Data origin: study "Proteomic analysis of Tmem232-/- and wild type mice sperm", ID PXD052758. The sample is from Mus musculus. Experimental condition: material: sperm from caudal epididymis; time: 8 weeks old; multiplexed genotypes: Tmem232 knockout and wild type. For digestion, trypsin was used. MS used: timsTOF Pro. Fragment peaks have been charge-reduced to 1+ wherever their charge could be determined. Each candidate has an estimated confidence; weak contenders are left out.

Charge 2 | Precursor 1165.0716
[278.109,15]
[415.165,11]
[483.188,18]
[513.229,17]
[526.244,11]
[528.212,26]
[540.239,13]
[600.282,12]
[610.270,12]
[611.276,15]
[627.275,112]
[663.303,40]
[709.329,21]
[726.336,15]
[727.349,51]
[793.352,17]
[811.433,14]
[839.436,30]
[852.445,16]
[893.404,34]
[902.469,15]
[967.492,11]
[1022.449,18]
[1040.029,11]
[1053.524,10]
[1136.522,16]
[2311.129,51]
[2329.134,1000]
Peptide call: SYYNVVLQNILETEHEYSK (prob. 99%)
Elemental formula: C105H157N25O35
Theoretical neutral mass: 2328.1274 Da
Error: +0.5 ppm
Intensity explained: 82%
Backbone bonds with an ion: 10 of 18
Species: Mus musculus
Measured neutral mass: 2328.129 Da
Residues whose order the peaks leave open: S1-Y2, Y3-N4, N9-L11, T13-E14, E16-K19
Explained peaks:
[278.109,15] = unknown
[415.165,11] = unknown
[483.188,18] = unknown
[513.229,17] = unknown
[526.244,11] = y4
[528.212,26] = b4
[540.239,13] = unknown
[600.282,12] = unknown
[610.270,12] = unknown
[611.276,15] = unknown
[627.275,112] = b5
[663.303,40] = y5
[709.329,21] = b6-NH3
[726.336,15] = b6
[727.349,51] = unknown
[793.352,17] = unknown
[811.433,14] = a7
[839.436,30] = b7
[852.445,16] = unknown
[893.404,34] = y7
[902.469,15] = unknown
[967.492,11] = b8
[1022.449,18] = y8
[1040.029,11] = y17^2
[1053.524,10] = unknown
[1136.522,16] = unknown
[2311.129,51] = unknown
[2329.134,1000] = precursor